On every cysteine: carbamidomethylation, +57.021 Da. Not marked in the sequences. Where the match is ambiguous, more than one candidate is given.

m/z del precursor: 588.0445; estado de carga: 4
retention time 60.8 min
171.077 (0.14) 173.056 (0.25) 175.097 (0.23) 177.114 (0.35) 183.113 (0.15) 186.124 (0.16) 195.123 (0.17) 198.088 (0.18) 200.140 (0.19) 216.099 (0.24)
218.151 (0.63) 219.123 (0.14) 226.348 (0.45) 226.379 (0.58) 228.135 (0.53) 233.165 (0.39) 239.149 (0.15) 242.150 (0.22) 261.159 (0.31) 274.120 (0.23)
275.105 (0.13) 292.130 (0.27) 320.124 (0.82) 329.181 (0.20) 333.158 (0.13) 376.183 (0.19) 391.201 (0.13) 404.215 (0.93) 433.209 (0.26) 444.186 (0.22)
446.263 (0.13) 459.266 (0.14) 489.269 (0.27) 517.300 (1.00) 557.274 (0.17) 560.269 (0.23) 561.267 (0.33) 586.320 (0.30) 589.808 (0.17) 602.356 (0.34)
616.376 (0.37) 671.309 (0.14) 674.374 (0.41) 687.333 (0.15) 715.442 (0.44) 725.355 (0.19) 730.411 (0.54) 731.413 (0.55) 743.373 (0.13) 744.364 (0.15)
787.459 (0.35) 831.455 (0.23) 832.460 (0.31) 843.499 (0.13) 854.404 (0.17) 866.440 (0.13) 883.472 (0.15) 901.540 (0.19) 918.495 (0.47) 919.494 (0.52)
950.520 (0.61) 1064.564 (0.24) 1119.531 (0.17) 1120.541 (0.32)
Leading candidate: N[+0.9840]GFIQSLKDDPSQSTNVLGEAK
Probability: 98%
Formula: C100H161N27O38
Bond coverage: 11 of 21
Source protein: Immunoglobulin G-binding protein A (spa, P38507)
Protein's organism: Staphylococcus aureus
Precursor neutral mass: 2348.149 Da
Fragment annotation:
173.056: b2+
200.140: y2-H2O+
218.151: y2+
292.130: a3+
320.124: b3+
329.181: y3-H2O+
404.215: y4+
433.209: b4+
517.300: y5+
560.269: b10++
561.267: b5+
730.411: y7+
743.373: b7-H2O+
744.364: b7-NH3+
831.455: y8+
918.495: y9+
919.494: y9+ iso1
1119.531: b10+

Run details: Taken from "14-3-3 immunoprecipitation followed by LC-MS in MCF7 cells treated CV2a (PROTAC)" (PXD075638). The material is from Homo sapiens. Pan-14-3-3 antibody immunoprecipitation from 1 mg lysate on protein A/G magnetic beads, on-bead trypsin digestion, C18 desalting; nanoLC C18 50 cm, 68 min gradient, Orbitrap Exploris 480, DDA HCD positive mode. The sample: strain: MCF7; material: cells; extract: pan-14-3-3 immunoprecipitation. For digestion, trypsin was used. These are HCD spectra acquired on Orbitrap Exploris 480.